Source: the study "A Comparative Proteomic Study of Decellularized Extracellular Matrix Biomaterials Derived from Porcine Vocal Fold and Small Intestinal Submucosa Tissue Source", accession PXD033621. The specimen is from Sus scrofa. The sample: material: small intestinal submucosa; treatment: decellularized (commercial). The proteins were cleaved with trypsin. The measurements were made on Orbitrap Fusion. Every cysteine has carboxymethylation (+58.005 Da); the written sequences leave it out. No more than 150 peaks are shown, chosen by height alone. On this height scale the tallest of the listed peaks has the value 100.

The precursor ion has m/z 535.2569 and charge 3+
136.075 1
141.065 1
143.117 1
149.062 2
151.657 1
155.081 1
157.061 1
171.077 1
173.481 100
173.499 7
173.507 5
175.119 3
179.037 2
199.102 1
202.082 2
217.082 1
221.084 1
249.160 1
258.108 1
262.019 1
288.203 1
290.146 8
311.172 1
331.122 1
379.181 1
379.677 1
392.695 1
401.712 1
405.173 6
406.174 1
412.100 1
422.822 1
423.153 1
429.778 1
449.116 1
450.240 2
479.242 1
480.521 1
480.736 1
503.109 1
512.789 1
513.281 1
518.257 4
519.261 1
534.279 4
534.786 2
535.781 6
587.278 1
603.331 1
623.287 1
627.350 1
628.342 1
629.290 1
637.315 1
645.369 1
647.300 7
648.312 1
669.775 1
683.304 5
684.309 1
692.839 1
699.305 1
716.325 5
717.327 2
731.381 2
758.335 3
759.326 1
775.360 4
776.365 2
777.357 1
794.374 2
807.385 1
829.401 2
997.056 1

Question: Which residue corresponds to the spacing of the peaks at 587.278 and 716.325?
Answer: The match is glutamate (E): gap 129.047, residue mass 129.043.

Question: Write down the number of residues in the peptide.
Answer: It contains 13 residues.

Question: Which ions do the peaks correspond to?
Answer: 175.119 [y1]; 202.082 [b2]; 290.146 [y2]; 331.122 [b3]; 379.181 [y6-H2O^2]; 405.173 [y3]; 406.174 [y3+i]; 518.257 [y4]; 519.261 [y4+i]; 587.278 [b5]; 629.290 [y5-H2O]; 647.300 [y5]; 692.839 [y11-H2O^2]; 716.325 [b6]; 717.327 [b6+i]; 758.335 [y6-NH3]; 775.360 [y6]; 776.365 [y6+i]; 829.401 [b7]

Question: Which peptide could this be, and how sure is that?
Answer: SNEKQELQELN[Deamidated]DR
Assignment confidence: 0.99